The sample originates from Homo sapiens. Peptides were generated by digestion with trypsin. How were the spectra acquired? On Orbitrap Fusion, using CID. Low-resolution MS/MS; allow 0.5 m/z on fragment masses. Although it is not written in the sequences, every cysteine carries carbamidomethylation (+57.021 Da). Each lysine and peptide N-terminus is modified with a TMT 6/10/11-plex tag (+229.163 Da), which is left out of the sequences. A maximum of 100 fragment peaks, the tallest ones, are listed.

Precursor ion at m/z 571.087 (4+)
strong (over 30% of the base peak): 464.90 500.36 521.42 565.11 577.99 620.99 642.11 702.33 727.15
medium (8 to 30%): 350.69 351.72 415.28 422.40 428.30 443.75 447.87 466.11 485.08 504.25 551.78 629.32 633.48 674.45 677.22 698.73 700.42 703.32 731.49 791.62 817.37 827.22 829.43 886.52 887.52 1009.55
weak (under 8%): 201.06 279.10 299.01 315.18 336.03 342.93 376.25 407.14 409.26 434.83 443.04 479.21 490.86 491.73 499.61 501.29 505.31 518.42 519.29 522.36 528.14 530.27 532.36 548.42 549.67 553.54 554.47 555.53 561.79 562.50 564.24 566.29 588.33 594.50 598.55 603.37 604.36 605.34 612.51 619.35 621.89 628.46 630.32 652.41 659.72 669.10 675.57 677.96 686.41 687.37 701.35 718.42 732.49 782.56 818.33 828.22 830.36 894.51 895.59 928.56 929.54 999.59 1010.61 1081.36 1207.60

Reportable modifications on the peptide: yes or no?
No reportable modification.

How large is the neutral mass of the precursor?
2280.319 Da; that is (m/z − 1.00728) times 4.

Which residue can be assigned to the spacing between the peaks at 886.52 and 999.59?
A gap of 113.07 fits leucine or isoleucine (L/I), residue mass 113.08.

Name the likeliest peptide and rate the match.
LSAQAEGLQLLPGLIHVHR - near certain, 98%

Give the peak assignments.
- y11^2, 642.11
- b10^2, 620.99
- y9^2, 521.42
- y13^2, 727.15
- y10^2, 577.99
- b8^2, 500.36
- y8^2, 464.90
- b7^2, 443.75
- b7, 886.52
- y12^2, 698.73
- y15^2, 827.22
- b4, 629.32
- y14^2, 791.62
- b5^2, 350.69
- y15^3, 551.78
- b6^2, 415.28
- b11^2, 677.22
- y11^3, 428.30
- b6, 829.43
- b5, 700.42
- y13^3, 485.08
- b7 M+1, 887.52
- b4 M+1, 630.32
- b6 M+1, 830.36
- b8, 999.59
- y8, 928.56
- b5 M+1, 701.35
- y4, 548.42
- y8 M+1, 929.54

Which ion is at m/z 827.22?
The peak at m/z 827.22 is y15^2: the last 15 residues (AEGLQLLPGLIHVHR), charge 2+.

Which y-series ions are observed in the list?
y4, y8, y9, y10, y11, y12, y13, y14 and y15.

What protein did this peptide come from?
Nitric oxide synthase 3 (NOS3, P29474), residues 737 to 755.